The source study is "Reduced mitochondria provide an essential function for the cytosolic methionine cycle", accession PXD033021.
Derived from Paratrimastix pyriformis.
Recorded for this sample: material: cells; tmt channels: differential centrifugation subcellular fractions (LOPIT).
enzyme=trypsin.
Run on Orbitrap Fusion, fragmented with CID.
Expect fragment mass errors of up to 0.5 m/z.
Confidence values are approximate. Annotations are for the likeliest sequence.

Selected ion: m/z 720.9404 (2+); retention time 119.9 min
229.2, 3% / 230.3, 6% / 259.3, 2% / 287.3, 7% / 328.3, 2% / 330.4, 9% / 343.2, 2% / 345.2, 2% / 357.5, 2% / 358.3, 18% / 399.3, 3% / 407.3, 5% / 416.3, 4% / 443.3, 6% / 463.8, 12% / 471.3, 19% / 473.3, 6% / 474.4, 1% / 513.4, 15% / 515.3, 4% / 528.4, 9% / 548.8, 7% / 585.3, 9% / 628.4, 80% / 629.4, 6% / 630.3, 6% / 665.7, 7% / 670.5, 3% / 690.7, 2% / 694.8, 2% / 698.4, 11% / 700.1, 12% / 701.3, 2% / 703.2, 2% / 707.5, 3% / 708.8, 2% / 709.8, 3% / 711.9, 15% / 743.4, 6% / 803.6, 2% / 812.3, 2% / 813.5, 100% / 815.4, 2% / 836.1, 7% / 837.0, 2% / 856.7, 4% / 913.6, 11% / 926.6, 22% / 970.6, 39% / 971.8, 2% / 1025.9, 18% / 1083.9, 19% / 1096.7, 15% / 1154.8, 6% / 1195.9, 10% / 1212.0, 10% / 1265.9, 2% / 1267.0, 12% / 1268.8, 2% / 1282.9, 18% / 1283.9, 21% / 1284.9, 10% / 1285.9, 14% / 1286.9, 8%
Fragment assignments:
y3 +VAR 345.2
y4 +A 416.3
y5 +V 515.3
y6 +L 628.4
y7 +D 743.4
y8 +L 856.7
y9 +G 913.6
y10 +G 970.6
y12 +AL 1154.8
b1 +(+229.16)-G 287.3
b2 +A 358.3
b3 +L 471.3
b4 +G 528.4
b5 +G 585.3
b6 +L 698.4
b7 +D 813.5
b8 +L 926.6
b10 +VA 1096.7
b11 +V 1195.9
b12 +A 1267.0
y2-NH3 229.2
y3-NH3 328.3
y4-NH3 399.3
a1 259.3
a2 330.4
a3 443.3
a6 670.5
precursor-H2O^2 711.9
y6+i 629.4
y10+i 971.8
Possible sequences:
  (+229.16)-GALGGLDLVAVAR: almost certain
Modifications: a TMT 6/10/11-plex tag on the N-terminus | Elemental formula: C61[13C]4H114N17[15N]O18 | Theoretical neutral mass: 1439.8663 Da | Error: -0.0 ppm | Bond coverage: 12 of 12 | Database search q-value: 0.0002 | From protein: Anaphase-promoting complex subunit 1 (PAPYR_4389, A0ABQ8UK94) | Species: Paratrimastix pyriformis | Observed mass: 1439.866 Da